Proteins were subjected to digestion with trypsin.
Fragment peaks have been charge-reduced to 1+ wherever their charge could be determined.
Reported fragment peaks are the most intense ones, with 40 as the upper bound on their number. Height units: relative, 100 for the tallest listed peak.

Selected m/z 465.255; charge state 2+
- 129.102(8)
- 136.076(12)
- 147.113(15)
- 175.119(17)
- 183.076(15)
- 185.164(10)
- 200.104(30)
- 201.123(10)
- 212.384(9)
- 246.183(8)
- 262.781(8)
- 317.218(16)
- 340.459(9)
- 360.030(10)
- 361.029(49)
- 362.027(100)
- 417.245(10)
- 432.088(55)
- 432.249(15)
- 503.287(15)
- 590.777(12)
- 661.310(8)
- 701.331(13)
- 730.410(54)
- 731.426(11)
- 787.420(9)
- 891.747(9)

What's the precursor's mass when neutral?
Subtract 1.00728 from the m/z and multiply the result by 2: 928.495 Da.

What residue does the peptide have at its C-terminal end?
K (lysine).

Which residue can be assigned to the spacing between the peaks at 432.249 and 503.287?
A difference of 71.038 is observed; it matches alanine (A), residue mass 71.037.

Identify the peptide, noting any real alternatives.
1. AQNLAN(deam)AVK	99%

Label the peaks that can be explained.
m/z 730.410: y7
m/z 200.104: b2
m/z 317.218: y3
m/z 147.113: y1
m/z 432.249: y4
m/z 503.287: y5
m/z 183.076: b2-NH3
m/z 246.183: y2
m/z 129.102: y1-H2O

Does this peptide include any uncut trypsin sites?
Missed sites: 0.